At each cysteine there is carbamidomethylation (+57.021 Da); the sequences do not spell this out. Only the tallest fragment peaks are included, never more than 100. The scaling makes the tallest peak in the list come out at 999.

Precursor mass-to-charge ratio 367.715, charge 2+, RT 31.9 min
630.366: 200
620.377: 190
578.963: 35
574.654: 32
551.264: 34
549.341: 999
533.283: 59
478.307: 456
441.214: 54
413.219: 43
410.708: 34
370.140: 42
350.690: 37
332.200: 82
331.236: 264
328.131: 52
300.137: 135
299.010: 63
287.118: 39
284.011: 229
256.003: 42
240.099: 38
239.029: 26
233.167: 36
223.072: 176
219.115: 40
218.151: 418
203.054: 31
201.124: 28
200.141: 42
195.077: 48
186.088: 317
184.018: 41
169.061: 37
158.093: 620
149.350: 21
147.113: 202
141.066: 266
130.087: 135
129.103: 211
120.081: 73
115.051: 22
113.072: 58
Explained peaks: 147.113 -> y1+ +K, 218.151 -> y2+ +A, 331.236 -> y3+ +L, 478.307 -> y4+ +F, 549.341 -> y5+ +A, 620.377 -> y6+ +A, 186.088 -> b2+ +NA, 129.103 -> y1-H2O+, 130.087 -> y1-NH3+, 200.141 -> y2-H2O+, 201.124 -> y2-NH3+, 169.061 -> b2-NH3+, 240.099 -> b3-NH3+, 158.093 -> a2+, 219.115 -> internal-AF, 332.200 -> internal-AFL, 120.081 -> imm F
Best hit: NAAFLAK, probability 99%
Molecular formula: C34H55N9O9
Calculated mass: 733.4123 Da
Intensity explained: 69%
Bonds covered: 6 of 6
Source protein: Tubulinyl-Tyr carboxypeptidase 2 (VASH2, Q86V25)
Residues: 86-92
Protein's organism: Homo sapiens
Observed mass: 733.415 Da
Order taken from the database: none

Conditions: The sample was sourced from Homo sapiens. The digest was prepared with trypsin. Fragment ions were generated by HCD.